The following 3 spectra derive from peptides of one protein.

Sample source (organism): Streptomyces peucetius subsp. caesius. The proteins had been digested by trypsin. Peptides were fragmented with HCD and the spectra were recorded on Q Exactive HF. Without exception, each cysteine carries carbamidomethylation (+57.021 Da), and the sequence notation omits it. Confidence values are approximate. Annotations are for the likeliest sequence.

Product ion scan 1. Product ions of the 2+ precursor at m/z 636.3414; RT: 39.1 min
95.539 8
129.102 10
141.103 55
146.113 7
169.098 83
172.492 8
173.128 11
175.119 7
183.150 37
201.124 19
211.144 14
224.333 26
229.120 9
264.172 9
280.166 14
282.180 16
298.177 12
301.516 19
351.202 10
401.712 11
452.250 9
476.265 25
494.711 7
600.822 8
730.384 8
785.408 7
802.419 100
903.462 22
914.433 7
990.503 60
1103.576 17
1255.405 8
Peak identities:
175.119	y_1 +R
476.265	y_4 +PFG
802.419	y_7 +PQT
401.712	y_7 2+
903.462	y_8 +T
990.503	y_9 +S
1103.576	y_10 +I
600.822	y_11 2+ +P
169.098	b_2 +AP
282.180	b_3 +I
785.408	y_7-NH3
264.172	b_3-H2O
351.202	b_4-H2O
452.250	b_5-H2O
141.103	a_2
173.128	internal IS-CO
183.150	internal PI-CO
201.124	internal IS
211.144	internal PI
280.166	internal PIS-H2O
298.177	internal PIS
Suggested sequence: APISTPQTPFGR (prob. 0.99)

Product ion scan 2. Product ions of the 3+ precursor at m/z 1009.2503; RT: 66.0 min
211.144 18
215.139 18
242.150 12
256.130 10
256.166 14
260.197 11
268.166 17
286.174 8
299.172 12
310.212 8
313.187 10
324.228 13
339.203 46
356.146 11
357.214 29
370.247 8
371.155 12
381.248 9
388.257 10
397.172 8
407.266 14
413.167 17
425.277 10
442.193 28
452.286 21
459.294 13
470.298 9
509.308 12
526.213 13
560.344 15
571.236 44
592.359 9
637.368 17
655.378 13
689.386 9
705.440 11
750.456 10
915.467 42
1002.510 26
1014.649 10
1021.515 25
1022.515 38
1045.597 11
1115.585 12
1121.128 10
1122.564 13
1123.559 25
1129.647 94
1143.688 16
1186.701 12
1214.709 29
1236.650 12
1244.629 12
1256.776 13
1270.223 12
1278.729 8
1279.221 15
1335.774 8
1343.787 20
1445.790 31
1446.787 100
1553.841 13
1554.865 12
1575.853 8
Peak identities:
260.197	y_2 +LK
388.257	y_3 +Q
459.294	y_4 +A
560.344	y_5 +T
689.386	y_6 +E
915.467	y_8 +PE
1002.510	y_9 +S
1115.585	y_10 +L
1244.629	y_11 +E
1553.841	y_14 +PLV
1045.597	y_19 2+
1129.647	y_21 2+ +PA
1214.709	y_23 2+ +GL
1278.729	y_24 2+ +Q
256.166	b_3 +AAL
357.214	b_4 +T
470.298	b_5 +L
655.378	b_7 +QG
370.247	y_3-H2O
1121.128	y_21-NH3 2+
1270.223	y_24-NH3 2+
339.203	b_4-H2O
452.286	b_5-H2O
637.368	b_7-H2O
750.456	b_8-H2O
1186.701	b_13-NH3
211.144	internal LP
215.139	internal LT
242.150	internal LQ
268.166	internal GLP
286.174	internal ALT
299.172	internal LQG
310.212	internal PLV
313.187	internal AQL
324.228	internal LPL
356.146	internal PEE
592.359	internal PAGPLR
1279.221	y_24 2+ isotope
Suggested sequence: AALTLQGLPAGPLRLPLVELSPEETAQLK (prob. 0.99)

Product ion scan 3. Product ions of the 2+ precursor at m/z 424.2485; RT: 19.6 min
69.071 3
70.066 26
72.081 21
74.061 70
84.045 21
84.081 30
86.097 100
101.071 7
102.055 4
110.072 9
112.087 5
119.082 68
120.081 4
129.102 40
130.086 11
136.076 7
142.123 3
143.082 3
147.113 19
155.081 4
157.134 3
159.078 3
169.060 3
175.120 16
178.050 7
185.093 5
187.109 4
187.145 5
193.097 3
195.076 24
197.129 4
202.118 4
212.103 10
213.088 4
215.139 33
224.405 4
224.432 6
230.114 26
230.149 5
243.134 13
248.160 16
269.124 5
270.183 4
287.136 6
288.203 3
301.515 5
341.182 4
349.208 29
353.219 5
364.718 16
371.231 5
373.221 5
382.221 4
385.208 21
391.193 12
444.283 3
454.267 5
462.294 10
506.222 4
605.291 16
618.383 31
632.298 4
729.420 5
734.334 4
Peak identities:
147.113	y_1 +K
248.160	y_2 +T
349.208	y_3 +T
462.294	y_4 +I
618.383	y_6 +GV
230.114	b_2 +TQ
287.136	b_3 +G
129.102	y_1-H2O
130.086	y_1-NH3
230.149	y_2-H2O
444.283	y_4-H2O
729.420	y_7-NH3
364.718	y_7-H2O 2+
212.103	b_2-H2O
213.088	b_2-NH3
269.124	b_3-H2O
74.061	a_1
202.118	a_2
187.145	internal IT-CO
197.129	internal IT-H2O
215.139	internal IT
270.183	internal GVI
371.231	internal GVIT
72.081	imm(V)
84.045	imm(Q-NH3)
84.081	imm(K-NH3)
86.097	imm(L/I)
101.071	imm(Q)
Suggested sequence: TQGVITTK (prob. 0.99)
Looks chimeric with: IEVDSER (2+), giving y_1 175.120, b_2 243.134, y_3 391.193, y_4 506.222, y_5 605.291, y_6 734.334

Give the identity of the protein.
4-hydroxy-tetrahydrodipicolinate synthase (dapA, A0ABY6ICP1).

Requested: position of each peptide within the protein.
APISTPQTPFGR (2-13), TQGVITTK (253-260), AALTLQGLPAGPLRLPLVELSPEETAQLK (261-289).

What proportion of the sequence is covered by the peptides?
Sequence coverage: 49/299 residues, 16%.